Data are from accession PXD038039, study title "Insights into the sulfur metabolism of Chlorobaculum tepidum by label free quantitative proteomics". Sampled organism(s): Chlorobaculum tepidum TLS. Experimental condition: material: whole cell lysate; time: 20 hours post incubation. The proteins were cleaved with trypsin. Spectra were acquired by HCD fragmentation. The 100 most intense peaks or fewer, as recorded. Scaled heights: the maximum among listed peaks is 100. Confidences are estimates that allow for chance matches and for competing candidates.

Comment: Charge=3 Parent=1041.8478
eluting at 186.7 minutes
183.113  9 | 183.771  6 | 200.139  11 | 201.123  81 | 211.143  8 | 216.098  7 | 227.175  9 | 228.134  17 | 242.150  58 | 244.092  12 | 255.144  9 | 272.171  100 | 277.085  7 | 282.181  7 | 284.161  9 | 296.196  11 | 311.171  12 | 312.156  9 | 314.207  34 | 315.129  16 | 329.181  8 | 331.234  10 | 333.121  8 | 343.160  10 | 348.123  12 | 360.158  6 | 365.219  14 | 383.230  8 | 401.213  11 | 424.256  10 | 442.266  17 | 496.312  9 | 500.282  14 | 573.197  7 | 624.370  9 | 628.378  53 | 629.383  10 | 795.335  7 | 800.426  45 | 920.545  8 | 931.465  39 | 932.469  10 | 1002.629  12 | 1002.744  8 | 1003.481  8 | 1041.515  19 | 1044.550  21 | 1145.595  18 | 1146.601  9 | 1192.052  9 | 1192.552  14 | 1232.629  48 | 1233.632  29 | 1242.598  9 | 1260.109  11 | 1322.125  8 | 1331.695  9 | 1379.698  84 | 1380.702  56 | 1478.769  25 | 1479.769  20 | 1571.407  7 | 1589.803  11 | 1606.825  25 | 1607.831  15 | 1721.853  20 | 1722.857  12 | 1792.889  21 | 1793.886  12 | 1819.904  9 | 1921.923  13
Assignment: SLLQVTVENAM(+15.99)EADQVFSTLMGDKVEPR
ID confidence: secure, 99%
PTMs: oxidation on M11 | Share of listed intensity explained: 84% | Bond coverage: 19 of 27 | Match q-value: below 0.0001 | Protein: DNA gyrase subunit B (gyrB, Q8KAA3) | Residues: 604-631 | Organism: Chlorobaculum tepidum | Neutral mass: 3122.522 Da | Residues whose order the peaks leave open: S1-L2, V5-V7, E8-M11, G22-D23, P27-R28
Annotated peaks:
| m/z | ion |
|---|---|
| 272.17 | y2+ |
| 1379.70 | y12+ |
| 201.12 | b2+ |
| 242.15 | internal LQ |
| 1380.70 | y12+ isotope |
| 628.38 | y5+ |
| 1232.63 | y11+ |
| 800.43 | y7+ |
| 931.47 | y8+ |
| 314.21 | b3+ |
| 1233.63 | y11+ isotope |
| 1606.83 | y14+ |
| 1478.77 | y13+ |
| 1792.89 | y16+ |
| 1044.55 | y9+ |
| 1721.85 | y15+ |
| 1479.77 | y13+ isotope |
| 1145.60 | y10+ |
| 228.13 | internal QV |
| 442.27 | b4+ |
| 315.13 | internal ENA |
| 1607.83 | y14+ isotope |
| 500.28 | y4+ |
| 1192.55 | y21++ isotope |
| 1921.92 | y17+ |
| 1793.89 | y16+ isotope |
| 1722.86 | y15+ isotope |
| 348.12 | internal AM(+15.99)E |
| 311.17 | internal QVT-H2O |
| 244.09 | internal EN |
| 296.20 | b3-H2O+ |
| 200.14 | internal QV-CO |
| 401.21 | y3+ |
| 1589.80 | y14-NH3+ |
| 629.38 | y5+ isotope |
| 343.16 | internal VEN |
| 932.47 | y8+ isotope |
| 424.26 | b4-H2O+ |
| 255.14 | y2-NH3+ |
| 183.11 | b2-H2O+ |
| 624.37 | b6-H2O+ |
| 227.18 | internal LL |
| 1146.60 | y10+ isotope |
| 1192.05 | y21++ |
| 329.18 | internal QVT |
| 333.12 | internal NAM(+15.99) |
| 277.09 | internal M(+15.99)E |
| 216.10 | internal EN-CO |